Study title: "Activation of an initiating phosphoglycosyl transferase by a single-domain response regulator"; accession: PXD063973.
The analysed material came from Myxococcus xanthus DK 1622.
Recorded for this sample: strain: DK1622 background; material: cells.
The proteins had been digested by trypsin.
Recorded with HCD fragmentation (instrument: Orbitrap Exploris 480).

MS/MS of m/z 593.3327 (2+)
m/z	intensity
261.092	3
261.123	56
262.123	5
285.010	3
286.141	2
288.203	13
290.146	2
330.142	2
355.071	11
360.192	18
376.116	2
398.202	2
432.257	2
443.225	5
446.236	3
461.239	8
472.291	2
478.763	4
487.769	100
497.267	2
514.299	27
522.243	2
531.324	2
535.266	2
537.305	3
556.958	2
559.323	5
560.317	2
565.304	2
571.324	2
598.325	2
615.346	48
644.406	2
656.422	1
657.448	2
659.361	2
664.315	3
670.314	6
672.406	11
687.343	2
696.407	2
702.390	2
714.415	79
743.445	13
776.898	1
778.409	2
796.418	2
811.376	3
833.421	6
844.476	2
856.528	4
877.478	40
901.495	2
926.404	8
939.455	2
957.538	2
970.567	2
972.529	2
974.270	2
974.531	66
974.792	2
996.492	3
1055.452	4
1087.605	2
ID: GSANLALLAEAR
Confidence: fairly high, 90%
Not ruled out: none
Modifications: none | Precursor error: -0.4 ppm | Share of listed intensity explained: 7% | Species: Myxococcus xanthus | Order taken from the database: G1-A3, A9-R12
Assigned peaks: 446.236 (y4) | 559.323 (y5) | 672.406 (y6) | 743.445 (y7) | 856.528 (y8) | 970.567 (y9) | 330.142 (b4) | 443.225 (b5)